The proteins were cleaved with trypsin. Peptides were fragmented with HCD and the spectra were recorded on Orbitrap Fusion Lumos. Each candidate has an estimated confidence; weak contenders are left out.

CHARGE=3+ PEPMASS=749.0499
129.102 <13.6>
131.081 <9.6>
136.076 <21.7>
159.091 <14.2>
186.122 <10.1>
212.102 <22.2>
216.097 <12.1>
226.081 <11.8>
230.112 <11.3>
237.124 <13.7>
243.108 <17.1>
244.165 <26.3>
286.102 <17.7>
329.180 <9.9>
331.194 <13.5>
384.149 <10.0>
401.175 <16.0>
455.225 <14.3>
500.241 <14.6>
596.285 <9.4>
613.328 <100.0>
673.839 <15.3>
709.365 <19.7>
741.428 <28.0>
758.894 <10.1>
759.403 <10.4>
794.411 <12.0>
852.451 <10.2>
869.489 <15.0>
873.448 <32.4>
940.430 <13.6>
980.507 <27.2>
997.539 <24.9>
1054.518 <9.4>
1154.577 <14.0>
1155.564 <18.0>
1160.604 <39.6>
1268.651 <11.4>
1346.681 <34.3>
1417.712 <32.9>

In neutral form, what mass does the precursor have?
Neutral mass = 3 × (m/z − 1.00728) = 2244.128 Da.

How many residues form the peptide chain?
Number of residues: 21.

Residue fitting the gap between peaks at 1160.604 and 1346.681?
The spacing of 186.077 matches tryptophan (W), whose residue mass is 186.079.

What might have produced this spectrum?
  ASQNVGTAVAWYQQKPGQSPK (99%)

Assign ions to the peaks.
y2 at 244.165, y3 at 331.194, y6 at 613.328, y7 at 741.428, y8 at 869.489, y9 at 997.539, y10 at 1160.604, y11 at 1346.681, y11++ at 673.839, y12 at 1417.712, y12++ at 709.365, y13++ at 758.894, y14++ at 794.411, y16++ at 873.448, b4 at 401.175, b5 at 500.241, y1-H2O at 129.102, y8-NH3 at 852.451, y9-NH3 at 980.507, b4-NH3 at 384.149, a2 at 131.081, internal GTA-H2O at 212.102, internal SQ at 216.097, internal GTA at 230.112, internal QN at 243.108, internal VGTA at 329.180, imm Y at 136.076, imm W at 159.091

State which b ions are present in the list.
b4 and b5.

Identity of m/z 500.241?
The m/z 500.241 peak is b5, meaning the first 5 residues (ASQNV), charge 1+.

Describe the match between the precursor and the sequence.
With a calculated m/z of 749.0502, the error comes to -0.4 ppm.

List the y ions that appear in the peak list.
y2, y3, y6, y7, y8, y9, y10, y11, y12, y13, y14 and y16.